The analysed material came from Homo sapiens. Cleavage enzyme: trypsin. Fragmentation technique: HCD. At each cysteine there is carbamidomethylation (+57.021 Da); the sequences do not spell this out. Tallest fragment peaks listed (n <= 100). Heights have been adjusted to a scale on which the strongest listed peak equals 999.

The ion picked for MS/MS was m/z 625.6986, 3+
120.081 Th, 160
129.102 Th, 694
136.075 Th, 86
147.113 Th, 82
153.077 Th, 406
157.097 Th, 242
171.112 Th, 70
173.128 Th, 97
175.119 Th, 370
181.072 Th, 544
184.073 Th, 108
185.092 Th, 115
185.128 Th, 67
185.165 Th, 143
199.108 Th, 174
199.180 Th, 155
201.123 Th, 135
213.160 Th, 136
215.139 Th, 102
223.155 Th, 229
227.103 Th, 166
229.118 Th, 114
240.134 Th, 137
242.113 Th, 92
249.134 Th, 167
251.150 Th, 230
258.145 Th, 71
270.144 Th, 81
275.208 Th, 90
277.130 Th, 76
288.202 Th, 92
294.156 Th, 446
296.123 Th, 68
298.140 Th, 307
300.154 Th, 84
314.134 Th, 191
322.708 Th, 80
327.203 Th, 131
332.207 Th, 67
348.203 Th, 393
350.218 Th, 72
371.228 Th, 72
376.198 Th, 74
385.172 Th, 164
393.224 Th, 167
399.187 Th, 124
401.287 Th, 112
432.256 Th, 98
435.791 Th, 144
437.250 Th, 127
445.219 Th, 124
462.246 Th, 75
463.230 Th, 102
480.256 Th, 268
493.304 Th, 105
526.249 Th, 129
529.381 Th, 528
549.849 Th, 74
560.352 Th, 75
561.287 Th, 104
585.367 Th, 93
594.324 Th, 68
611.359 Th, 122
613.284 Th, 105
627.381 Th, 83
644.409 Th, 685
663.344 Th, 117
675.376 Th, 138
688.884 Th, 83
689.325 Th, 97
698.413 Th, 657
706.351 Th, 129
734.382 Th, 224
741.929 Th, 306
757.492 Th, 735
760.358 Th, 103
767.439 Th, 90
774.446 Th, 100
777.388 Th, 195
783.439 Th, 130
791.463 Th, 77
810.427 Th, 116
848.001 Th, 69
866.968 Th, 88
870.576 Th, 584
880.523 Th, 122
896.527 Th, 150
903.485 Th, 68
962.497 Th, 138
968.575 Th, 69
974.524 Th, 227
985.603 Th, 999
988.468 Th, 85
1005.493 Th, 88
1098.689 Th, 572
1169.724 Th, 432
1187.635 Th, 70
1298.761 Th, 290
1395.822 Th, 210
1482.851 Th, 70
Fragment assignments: 175.119 -> y1 +R; 288.202 -> y2 +L; 401.287 -> y3 +L; 529.381 -> y4 +K; 644.409 -> y5 +D; 322.708 -> y5++; 757.492 -> y6 +L; 870.576 -> y7 +L; 435.791 -> y7++; 985.603 -> y8 +D; 493.304 -> y8++; 1098.689 -> y9 +L; 549.849 -> y9++; 1169.724 -> y10 +A; 585.367 -> y10++; 1298.761 -> y11 +E; 1395.822 -> y12 +P; 698.413 -> y12++; 1482.851 -> y13 +S; 741.929 -> y13++; 791.463 -> y14++ +V; 848.001 -> y15++ +L; 181.072 -> b1 +[+43.0058]-H; 294.156 -> b2 +L; 393.224 -> b3 +V; 480.256 -> b4 +S; 706.351 -> b6 +PE; 777.388 -> b7 +A; 1005.493 -> b9 +LD; 627.381 -> y5-NH3; 968.575 -> y8-NH3; 462.246 -> b4-H2O; 153.077 -> a1; 157.097 -> internal SP-CO; 185.092 -> internal SP; 185.128 -> internal AL; 185.165 -> internal LV-CO; 199.108 -> internal PE-CO; 201.123 -> internal LD-CO; 213.160 -> internal LV; 227.103 -> internal PE; 229.118 -> internal LD; 296.123 -> internal SPE-H2O; 298.140 -> internal PEA; 300.154 -> internal ALD; 314.134 -> internal SPE; 385.172 -> internal SPEA; 526.249 -> internal PEALD
Matches: {"[+43.0058]-HLVSPEALDLLDKLLR": "99%"}
Cleavages seen: 15 of 15
Measured neutral mass: 1874.074 Da